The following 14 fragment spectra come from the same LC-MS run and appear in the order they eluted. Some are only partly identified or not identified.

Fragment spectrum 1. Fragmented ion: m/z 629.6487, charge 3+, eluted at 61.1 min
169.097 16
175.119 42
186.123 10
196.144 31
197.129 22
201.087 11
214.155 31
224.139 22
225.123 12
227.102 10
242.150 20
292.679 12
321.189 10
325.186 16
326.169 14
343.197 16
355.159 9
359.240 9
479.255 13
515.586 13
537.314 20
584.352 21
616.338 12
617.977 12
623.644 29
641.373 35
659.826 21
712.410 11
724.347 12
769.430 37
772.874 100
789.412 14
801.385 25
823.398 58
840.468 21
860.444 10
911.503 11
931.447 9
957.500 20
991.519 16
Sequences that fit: none found
Observed mass: 1885.924 Da

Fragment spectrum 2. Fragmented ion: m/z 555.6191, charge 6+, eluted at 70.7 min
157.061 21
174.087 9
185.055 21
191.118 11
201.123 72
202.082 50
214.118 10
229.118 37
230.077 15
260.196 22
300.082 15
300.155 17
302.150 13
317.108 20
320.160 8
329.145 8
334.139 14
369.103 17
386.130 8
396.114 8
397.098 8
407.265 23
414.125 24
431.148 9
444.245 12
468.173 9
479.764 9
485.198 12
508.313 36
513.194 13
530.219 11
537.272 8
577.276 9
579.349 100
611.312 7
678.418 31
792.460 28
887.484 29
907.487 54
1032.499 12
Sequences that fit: unassigned
Observed mass: 3327.671 Da

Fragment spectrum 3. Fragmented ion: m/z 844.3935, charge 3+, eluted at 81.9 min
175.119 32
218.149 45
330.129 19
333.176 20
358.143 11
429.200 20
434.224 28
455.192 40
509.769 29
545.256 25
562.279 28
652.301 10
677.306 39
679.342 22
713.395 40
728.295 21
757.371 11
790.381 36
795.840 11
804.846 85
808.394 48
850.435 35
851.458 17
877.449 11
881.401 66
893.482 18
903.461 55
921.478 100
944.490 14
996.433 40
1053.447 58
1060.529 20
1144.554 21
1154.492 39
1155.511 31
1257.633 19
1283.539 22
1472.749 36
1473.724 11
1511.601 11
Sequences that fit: no peptide assigned
Observed mass: 2530.159 Da

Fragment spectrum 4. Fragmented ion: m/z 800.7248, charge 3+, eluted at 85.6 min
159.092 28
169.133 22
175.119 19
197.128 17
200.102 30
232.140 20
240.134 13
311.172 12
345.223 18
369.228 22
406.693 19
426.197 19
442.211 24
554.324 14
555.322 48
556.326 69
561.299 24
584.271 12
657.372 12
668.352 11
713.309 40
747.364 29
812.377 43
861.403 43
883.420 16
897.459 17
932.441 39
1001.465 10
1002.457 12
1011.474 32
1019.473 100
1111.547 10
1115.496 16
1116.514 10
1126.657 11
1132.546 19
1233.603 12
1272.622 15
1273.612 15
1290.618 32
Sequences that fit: no confident match
Observed mass: 2399.153 Da

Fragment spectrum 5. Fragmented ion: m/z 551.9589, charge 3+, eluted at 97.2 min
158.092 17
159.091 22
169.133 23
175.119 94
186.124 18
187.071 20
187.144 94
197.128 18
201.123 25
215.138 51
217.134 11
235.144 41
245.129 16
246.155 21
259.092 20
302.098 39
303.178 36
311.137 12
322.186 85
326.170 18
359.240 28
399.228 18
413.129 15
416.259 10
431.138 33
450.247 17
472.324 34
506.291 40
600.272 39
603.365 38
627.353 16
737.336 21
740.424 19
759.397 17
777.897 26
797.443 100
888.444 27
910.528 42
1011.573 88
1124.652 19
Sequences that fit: unknown
Observed mass: 1652.855 Da

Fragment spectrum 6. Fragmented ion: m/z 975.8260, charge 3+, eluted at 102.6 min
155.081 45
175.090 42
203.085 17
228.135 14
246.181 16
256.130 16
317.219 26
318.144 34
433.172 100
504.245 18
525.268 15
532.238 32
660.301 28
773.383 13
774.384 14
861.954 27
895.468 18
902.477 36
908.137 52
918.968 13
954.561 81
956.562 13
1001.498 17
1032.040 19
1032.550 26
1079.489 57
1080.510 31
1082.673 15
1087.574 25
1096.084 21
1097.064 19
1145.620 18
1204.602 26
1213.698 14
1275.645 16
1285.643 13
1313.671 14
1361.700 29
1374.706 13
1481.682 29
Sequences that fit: unassigned
Observed mass: 2924.456 Da

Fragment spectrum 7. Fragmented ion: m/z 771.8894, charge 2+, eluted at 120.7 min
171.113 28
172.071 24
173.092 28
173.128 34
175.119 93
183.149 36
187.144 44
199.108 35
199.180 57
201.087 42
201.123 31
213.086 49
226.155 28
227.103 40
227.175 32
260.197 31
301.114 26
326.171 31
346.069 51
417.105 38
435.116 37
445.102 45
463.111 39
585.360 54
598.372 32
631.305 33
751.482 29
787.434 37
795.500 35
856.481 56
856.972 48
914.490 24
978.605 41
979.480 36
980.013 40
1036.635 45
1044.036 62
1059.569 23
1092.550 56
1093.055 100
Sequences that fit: none found
Observed mass: 1541.764 Da

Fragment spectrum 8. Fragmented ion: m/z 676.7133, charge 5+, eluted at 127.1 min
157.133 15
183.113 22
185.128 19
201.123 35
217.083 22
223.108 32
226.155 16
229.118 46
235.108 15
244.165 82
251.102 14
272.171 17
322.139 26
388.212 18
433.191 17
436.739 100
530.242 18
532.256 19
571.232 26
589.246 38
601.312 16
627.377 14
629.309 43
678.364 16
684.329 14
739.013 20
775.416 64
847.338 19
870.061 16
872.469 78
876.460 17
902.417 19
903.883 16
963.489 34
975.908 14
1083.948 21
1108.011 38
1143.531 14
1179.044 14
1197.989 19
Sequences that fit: unknown
Observed mass: 3378.530 Da

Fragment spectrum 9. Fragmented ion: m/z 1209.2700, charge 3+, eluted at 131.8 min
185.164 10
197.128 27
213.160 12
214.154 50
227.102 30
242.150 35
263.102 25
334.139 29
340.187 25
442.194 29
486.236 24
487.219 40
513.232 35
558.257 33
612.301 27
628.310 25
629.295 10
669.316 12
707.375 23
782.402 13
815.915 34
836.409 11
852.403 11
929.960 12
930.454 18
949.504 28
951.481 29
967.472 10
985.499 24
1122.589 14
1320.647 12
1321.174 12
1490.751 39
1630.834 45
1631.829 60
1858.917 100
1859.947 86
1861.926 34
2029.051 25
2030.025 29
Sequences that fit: not identified
Observed mass: 3624.788 Da

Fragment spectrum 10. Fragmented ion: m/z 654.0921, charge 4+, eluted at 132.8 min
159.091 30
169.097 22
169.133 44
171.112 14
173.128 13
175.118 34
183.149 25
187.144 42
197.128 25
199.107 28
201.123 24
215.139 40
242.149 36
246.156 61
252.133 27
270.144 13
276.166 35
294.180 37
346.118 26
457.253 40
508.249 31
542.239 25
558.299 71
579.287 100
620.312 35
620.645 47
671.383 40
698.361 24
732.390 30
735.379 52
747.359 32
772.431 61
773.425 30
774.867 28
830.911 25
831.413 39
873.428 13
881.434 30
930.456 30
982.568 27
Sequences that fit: no confident match
Observed mass: 2612.339 Da

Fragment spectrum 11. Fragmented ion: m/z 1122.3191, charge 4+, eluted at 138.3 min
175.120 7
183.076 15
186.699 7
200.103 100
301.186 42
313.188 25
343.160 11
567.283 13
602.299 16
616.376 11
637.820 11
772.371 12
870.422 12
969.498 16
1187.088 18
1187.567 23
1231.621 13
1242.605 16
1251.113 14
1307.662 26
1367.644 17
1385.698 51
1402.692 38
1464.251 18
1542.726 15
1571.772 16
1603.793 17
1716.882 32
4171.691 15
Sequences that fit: unassigned
Observed mass: 4485.247 Da

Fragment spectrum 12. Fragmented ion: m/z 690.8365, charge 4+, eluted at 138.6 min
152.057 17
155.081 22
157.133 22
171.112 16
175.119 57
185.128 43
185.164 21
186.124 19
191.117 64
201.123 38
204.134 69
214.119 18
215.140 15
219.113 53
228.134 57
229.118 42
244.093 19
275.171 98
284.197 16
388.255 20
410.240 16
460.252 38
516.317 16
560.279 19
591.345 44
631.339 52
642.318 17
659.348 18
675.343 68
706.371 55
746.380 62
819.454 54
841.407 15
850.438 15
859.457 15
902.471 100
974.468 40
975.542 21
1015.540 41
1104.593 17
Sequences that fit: not identified
Observed mass: 2759.317 Da

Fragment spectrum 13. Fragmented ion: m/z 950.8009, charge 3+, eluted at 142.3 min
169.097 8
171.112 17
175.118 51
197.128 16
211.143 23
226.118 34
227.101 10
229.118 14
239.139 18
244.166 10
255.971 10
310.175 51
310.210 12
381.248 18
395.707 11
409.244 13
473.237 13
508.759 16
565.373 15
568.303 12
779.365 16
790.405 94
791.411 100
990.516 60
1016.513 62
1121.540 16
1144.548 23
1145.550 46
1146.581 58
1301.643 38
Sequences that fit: {"LGVPFLDSDAEIESAANMSIPEIFER": "60%"}
Observed mass: 2849.381 Da
Fragment assignments:
169.097 8 unknown
171.112 17 b2+
175.118 51 y1+
197.128 16 unknown
211.143 23 unknown
226.118 34 y3++
227.101 10 unknown
229.118 14 unknown
239.139 18 unknown
244.166 10 unknown
255.971 10 unknown
310.175 51 unknown
310.210 12 unknown
381.248 18 unknown
395.707 11 y6++
409.244 13 unknown
473.237 13 internal PFLD
508.759 16 unknown
565.373 15 unknown
568.303 12 unknown
779.365 16 unknown
790.405 94 y6+
791.411 100 unknown
990.516 60 y8+
1016.513 62 unknown
1121.540 16 unknown
1144.548 23 b11+
1145.550 46 unknown
1146.581 58 unknown
1301.643 38 unknown

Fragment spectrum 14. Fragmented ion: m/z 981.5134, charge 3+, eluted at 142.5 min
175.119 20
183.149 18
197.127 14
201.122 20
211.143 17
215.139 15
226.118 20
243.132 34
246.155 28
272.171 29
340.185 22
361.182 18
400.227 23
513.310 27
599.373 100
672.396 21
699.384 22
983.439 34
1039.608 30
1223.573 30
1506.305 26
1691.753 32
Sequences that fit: no peptide assigned
Observed mass: 2941.518 Da

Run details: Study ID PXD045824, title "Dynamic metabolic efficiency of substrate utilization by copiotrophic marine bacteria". The study covers Alteromonas macleodii and Ruegeria pomeroyi DSS-3. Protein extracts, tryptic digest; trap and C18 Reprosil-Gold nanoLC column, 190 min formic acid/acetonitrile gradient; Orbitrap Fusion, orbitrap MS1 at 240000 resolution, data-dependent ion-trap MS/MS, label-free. Sample details: strain: DSS-3; material: cells; medium: acetate. The digesting enzyme was trypsin. Mass spectrometer: Orbitrap Fusion.